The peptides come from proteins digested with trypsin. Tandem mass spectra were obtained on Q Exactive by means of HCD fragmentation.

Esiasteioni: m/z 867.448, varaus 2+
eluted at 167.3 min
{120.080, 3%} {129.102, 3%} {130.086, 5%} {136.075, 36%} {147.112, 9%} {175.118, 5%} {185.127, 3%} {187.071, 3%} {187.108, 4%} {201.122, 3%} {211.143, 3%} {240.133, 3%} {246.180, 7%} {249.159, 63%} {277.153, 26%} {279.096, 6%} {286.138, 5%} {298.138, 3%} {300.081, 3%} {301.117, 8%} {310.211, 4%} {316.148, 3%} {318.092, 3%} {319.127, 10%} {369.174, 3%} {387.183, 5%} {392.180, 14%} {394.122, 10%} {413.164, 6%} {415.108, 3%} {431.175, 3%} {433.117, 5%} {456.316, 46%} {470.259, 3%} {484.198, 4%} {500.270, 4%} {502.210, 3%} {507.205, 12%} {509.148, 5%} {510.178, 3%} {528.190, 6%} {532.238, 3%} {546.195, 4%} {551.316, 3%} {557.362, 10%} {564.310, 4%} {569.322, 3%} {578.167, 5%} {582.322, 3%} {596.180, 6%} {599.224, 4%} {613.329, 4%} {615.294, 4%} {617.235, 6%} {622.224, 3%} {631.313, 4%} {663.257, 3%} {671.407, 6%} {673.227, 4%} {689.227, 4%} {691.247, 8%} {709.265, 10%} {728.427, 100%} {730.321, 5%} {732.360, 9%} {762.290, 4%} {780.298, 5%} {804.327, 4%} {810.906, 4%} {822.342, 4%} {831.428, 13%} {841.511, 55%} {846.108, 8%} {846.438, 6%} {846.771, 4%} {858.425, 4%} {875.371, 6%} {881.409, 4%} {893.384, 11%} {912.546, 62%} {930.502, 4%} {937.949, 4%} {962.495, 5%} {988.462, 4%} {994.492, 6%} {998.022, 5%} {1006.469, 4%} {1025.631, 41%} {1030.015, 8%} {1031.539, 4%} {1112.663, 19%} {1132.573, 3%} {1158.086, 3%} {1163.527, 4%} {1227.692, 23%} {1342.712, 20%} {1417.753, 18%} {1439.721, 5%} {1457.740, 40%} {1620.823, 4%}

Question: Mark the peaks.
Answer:
ion	m/z
y1	147.11
y2	246.18
y4	456.32
y5	557.36
y6	671.41
y7	728.43
y8	841.51
y9	912.55
y10	1025.63
y11	1112.66
y12	1227.69
y13	1342.71
y14	1457.74
y15(2+)	810.91
b2	277.15
b3	392.18
b4	507.21
b6	709.27
b7	822.34
b8	893.38
b9	1006.47
y1-H2O	129.10
y1-NH3	130.09
y14-H2O	1439.72
b6-H2O	691.25
b8-H2O	875.37
b9-H2O	988.46
a2	249.16
LA internal	185.13
SL internal	201.12
PL internal	211.14
YD internal	279.10
N[Deamidated]SL-H2O internal	298.14
DN[Deamidated]S-H2O internal	300.08
PLV internal	310.21
N[Deamidated]SL internal	316.15
DN[Deamidated]S internal	318.09
N[Deamidated]SLA internal	387.18
YDD internal	394.12
DN[Deamidated]SL internal	431.18
DDN[Deamidated]S internal	433.12
YDDN[Deamidated] internal	509.15
imm(Y)	136.08

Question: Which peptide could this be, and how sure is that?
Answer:
- IYDDN[Deamidated]SLAIGNTPLVK: 99%

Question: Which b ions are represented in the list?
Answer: b2, b3, b4, b6, b7, b8 and b9.

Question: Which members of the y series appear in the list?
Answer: y1, y2, y4, y5, y6, y7, y8, y9, y10, y11, y12, y13, y14 and y15.

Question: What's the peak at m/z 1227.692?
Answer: The peak at m/z 1227.692 is y12: the last 12 residues (NSLAIGNTPLVK), charge 1+.

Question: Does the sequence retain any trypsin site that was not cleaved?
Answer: No missed sites.